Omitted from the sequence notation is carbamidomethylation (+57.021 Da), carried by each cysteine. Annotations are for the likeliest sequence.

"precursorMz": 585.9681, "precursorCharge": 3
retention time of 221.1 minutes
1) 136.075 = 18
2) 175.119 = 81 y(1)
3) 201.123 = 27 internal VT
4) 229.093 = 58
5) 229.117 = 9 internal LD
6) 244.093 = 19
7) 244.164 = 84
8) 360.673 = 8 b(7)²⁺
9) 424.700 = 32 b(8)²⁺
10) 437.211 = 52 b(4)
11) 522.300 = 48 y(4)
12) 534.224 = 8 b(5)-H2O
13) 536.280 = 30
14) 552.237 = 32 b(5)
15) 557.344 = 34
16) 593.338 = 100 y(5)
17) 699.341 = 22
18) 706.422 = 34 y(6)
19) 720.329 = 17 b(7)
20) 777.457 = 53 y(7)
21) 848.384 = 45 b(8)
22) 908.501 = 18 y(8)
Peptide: EHGLDPAQMALAFVTR
Certainty: 0.99
Modified residues: none | Molecular formula: C77H122N22O23S | Mass error: +2.9 ppm | Measured neutral mass: 1754.882 Da | Order not shown by the fragments: E1-L4, P6-A7, F13-T15

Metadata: The sample was sourced from Pseudomonas putida KT2440. Recorded for this sample: strain: PaW85 (KT2440 isogenic); material: whole cells; genotype: rluA deletion; medium: M9 glucose + casamino acids; time: mid-log phase. Digestion: trypsin. Acquired on LTQ Orbitrap XL.